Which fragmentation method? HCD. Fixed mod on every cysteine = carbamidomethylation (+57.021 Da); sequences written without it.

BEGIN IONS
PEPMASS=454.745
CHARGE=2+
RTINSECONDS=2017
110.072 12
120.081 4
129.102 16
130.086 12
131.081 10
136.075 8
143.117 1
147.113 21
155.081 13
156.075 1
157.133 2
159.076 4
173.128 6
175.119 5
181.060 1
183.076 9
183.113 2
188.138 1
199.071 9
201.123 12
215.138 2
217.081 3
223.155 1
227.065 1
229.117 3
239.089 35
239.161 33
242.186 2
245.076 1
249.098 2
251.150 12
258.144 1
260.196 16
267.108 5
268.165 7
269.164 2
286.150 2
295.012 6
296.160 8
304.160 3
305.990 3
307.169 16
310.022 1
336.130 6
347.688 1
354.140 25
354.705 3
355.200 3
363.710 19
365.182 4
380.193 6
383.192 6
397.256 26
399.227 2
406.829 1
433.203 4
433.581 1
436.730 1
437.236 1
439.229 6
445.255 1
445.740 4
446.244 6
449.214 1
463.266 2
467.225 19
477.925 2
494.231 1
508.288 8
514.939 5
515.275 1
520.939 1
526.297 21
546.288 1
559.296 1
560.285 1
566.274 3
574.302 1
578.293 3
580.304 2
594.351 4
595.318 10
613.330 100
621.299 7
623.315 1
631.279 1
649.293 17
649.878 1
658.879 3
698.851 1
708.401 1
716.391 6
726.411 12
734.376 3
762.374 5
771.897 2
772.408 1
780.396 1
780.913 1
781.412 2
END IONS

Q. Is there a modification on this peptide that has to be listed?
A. Yes, the peptide has cyclisation to pyroglutamate on the N-terminus.

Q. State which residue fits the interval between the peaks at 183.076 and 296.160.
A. The step is 113.084; leucine or isoleucine (L/I) has residue mass 113.084 and matches it.

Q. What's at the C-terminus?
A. Lysine, i.e. K.

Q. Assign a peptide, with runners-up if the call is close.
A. [Gln->pyro-Glu]-QALSEHLK (99%)

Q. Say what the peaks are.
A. imm H 110.072, y(1)-18 129.102, y(1)-17 130.086, y(1) 147.113, a(2) 155.081, int(LS-28) 173.128, b(2) 183.076, int(LS-18) 183.113, int(SE-18) 199.071, int(LS) 201.123, int(SE) 217.081, int(HL-28) 223.155, y(2)-18 242.186, int(EH-18) 249.098, int(HL) 251.150, y(2) 260.196, int(EH) 267.108, a(3) 268.165, b(3) 296.160, y(5)^2+ 307.169, int(SEH-18) 336.130, int(SEH) 354.140, y(6)-18^2+ 354.705, y(6)-17^2+ 355.200, y(6)^2+ 363.710, b(4)-18 365.182, int(EHL) 380.193, b(4) 383.192, y(3) 397.256, y(7)^2+ 399.227, prec-18^2+ 445.740, int(LSEH) 467.225, y(4)-18 508.288, y(4) 526.297, y(5)-18 595.318, y(5) 613.330, a(6) 621.299, b(6)-18 631.279, b(6) 649.293, y(6)-18 708.401, y(6) 726.411, b(7) 762.374

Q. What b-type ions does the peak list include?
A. b2, b3, b4, b6 and b7.

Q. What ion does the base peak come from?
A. The ion at m/z 613.330 is y(5), corresponding to the last 5 residues (SEHLK), charge 1+.

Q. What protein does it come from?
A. Stress-induced-phosphoprotein 1 (STIP1, P31948), residues 516 to 523.

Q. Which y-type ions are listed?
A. y1, y2, y3, y4, y5, y6 and y7.